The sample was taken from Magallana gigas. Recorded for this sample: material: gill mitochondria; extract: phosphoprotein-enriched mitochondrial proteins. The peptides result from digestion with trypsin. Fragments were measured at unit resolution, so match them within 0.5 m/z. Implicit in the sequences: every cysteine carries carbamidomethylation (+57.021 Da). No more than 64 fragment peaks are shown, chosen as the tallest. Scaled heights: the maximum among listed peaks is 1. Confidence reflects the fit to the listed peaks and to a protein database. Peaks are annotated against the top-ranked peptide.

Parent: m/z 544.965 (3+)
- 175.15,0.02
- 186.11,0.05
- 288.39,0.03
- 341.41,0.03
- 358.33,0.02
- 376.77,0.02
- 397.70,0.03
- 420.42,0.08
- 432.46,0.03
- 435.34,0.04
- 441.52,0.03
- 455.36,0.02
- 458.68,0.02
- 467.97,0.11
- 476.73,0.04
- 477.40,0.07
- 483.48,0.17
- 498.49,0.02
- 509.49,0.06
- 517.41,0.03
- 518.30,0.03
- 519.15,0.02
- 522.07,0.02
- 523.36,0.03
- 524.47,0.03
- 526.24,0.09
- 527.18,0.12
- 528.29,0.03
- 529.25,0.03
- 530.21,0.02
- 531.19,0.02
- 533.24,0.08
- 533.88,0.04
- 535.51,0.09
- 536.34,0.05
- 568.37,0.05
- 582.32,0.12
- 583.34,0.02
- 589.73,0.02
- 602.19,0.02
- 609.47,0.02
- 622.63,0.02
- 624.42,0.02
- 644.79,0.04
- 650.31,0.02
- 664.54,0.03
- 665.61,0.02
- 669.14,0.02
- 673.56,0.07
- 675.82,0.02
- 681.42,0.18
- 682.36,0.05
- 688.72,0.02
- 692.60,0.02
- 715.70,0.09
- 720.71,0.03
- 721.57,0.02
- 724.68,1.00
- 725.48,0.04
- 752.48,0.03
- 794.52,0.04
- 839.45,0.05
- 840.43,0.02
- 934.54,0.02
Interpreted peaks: 288.39: y2+, 435.34: y3+, 582.32: y4+, 752.48: y6+, 839.45: y7+, 420.42: y7++, 533.24: y9++, 724.68: y13++, 186.11: b2+, 568.37: b6+, 794.52: b8+, 526.24: b11++, 673.56: b13++, 715.70: y13-H2O++, 467.97: b10-H2O++ or y8-H2O++, 681.42: y5+ or b7+, 583.34: y4+ iso1, 840.43: y7+ iso1
Plausible peptides:
1. ANPTALLLSAVM[Oxidation]M[Oxidation]LR (0.99)
PTMs: oxidation on M12 and oxidation on M13 | Formula: C70H125N19O21S2 | Bond coverage: 7 of 14